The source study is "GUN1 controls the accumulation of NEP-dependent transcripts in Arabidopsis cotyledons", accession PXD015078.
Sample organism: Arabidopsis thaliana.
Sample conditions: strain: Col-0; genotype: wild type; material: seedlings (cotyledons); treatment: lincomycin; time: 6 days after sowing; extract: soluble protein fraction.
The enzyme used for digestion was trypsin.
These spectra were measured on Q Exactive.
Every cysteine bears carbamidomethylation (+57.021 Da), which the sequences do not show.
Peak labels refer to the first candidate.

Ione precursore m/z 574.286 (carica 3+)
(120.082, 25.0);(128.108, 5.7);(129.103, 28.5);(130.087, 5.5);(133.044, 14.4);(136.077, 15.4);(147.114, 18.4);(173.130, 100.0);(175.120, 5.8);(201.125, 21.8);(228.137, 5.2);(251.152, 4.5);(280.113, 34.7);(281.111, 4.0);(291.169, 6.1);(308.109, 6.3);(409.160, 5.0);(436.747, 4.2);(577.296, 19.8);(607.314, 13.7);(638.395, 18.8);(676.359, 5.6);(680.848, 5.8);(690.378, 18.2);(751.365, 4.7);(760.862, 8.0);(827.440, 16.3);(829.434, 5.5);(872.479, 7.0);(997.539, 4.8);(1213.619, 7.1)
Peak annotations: a2 = 173.130, CF-CO internal = 280.113, y1-H2O = 129.103, F immonium = 120.082, b2 = 201.125, y6 = 577.296, y1 = 147.114, y7 = 690.378, y8 = 827.440, C(cam) immonium = 133.044, y12^2+ = 607.314, y14^2+ = 760.862, y12 = 1213.619, CF internal = 308.109, y3 = 291.169, y13^2+ = 680.848, y1-NH3 = 130.087, y10 = 997.539, IH internal = 251.152
Best hit: TVCFTDGIHLSAQGSK
Estimated confidence: secure, 99%
Competing matches: nothing close
PTMs: only the fixed ones | Molecular formula: C73H117N21O25S | Intensity explained: 81% | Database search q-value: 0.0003 | Order taken from the database: T1-V2, T5-D6, G7-I8, S11-Q13, G14-S15